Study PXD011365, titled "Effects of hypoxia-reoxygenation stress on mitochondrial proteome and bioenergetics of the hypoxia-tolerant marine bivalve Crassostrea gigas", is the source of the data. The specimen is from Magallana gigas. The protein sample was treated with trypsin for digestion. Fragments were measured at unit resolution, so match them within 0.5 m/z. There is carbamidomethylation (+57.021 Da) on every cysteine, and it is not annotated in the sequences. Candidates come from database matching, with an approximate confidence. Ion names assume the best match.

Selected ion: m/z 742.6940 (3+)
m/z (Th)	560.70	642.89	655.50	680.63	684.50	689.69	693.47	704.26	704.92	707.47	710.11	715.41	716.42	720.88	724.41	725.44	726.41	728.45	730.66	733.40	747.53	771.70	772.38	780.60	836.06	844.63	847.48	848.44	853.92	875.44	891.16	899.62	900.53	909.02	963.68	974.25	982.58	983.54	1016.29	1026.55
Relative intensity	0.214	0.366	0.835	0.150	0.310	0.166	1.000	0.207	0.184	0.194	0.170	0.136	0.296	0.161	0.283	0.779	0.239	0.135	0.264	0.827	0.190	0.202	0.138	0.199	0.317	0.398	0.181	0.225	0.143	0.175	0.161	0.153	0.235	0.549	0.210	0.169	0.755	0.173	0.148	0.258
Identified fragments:
mz,ion
875.44,y(7)
716.42,y(12)++
780.60,y(13)++ +Q
844.63,y(14)++ +Q
909.02,y(15)++ +E
982.58,y(16)++ +F
655.50,y(16)+++
1026.55,b(17)++
728.45,y(6)-H2O
Best candidate: DFFEQQEAEKVEQLKSDR
Confidence in the match: good
Modified residues: none
Bonds covered: 7 of 17
Observed mass: 2225.060 Da